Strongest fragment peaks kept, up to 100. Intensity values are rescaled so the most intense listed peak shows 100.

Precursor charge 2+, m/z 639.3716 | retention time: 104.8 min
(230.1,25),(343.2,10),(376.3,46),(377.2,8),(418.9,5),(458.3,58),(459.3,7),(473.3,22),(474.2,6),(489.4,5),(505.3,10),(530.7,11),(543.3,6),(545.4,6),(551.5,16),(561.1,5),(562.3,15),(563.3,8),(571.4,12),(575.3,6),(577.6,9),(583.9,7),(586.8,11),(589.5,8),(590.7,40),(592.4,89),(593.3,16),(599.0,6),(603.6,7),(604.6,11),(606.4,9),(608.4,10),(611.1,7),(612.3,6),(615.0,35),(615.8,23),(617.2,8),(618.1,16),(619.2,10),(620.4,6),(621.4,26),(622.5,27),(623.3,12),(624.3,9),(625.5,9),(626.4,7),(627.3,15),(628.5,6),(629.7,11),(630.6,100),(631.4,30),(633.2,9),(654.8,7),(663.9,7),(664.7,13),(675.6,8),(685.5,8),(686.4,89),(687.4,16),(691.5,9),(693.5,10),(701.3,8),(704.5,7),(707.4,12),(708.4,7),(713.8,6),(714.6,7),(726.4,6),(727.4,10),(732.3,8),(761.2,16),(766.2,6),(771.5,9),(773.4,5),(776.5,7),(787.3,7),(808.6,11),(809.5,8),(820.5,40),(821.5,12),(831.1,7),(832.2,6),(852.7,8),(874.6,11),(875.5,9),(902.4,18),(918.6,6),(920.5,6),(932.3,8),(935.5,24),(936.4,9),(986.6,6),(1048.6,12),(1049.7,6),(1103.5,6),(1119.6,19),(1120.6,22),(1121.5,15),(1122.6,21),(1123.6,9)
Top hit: (+229.16)-LDLDSEK(+229.16) (99%)
Mass error: +0.5 ppm
Share of listed intensity explained: 40%
Backbone bonds with an ion: 6 of 6
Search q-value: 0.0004
Organism: Homo sapiens
Residues whose order the peaks leave open: none
Fragment assignments:
b1	343.2
y1	376.3
y1 iso1	377.2
b2	458.3
b2 iso1	459.3
y2	505.3
a3	543.3
b3	571.4
y3-NH3	575.3
y3	592.4
y3 iso1	593.3
prec-H2O++	630.6
b4	686.4
b4 iso1	687.4
y4	707.4
b5	773.4
y5	820.5
y5 iso1	821.5
b6	902.4
y6	935.5
y6 iso1	936.4

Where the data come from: Organism(s): Homo sapiens. Digestion was done with trypsin. Spectra were acquired by CID fragmentation; the instrument was Orbitrap Fusion. Low-resolution MS/MS; allow 0.5 m/z on fragment masses.